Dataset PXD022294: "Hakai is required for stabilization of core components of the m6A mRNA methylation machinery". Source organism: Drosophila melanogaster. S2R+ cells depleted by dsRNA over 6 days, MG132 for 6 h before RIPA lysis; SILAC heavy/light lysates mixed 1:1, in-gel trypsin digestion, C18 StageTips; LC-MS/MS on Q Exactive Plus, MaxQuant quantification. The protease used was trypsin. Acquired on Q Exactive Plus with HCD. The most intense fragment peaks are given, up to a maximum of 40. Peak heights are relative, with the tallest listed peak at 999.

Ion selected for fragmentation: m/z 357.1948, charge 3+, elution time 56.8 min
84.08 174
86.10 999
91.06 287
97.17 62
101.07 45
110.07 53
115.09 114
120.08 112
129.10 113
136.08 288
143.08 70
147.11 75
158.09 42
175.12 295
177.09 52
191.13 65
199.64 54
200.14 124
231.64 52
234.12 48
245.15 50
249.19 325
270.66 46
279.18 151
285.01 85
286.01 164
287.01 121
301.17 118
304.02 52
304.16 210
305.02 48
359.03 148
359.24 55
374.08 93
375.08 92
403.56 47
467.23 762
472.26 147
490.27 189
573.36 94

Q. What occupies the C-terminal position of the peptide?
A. That is arginine (R).

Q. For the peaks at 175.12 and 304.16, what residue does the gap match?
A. The gap comes to 129.04. The residue that fits is glutamate (E), residue mass 129.04.

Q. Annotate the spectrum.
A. y1 = 175.12, y2 = 304.16, y3 = 467.23, y3 2+ = 234.12, b4 = 490.27, y1-NH3 = 158.09, b4-H2O = 472.26, imm K-NH3 = 84.08, imm L/I = 86.10, imm Y = 136.08

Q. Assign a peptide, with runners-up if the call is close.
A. KLM[Oxidation]TLYER [99%]

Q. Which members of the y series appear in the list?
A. y1, y2 and y3.

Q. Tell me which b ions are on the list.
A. b4.

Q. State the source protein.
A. Acetyl-CoA carboxylase, isoform A (Acc, A1Z784), residues 1056 to 1063.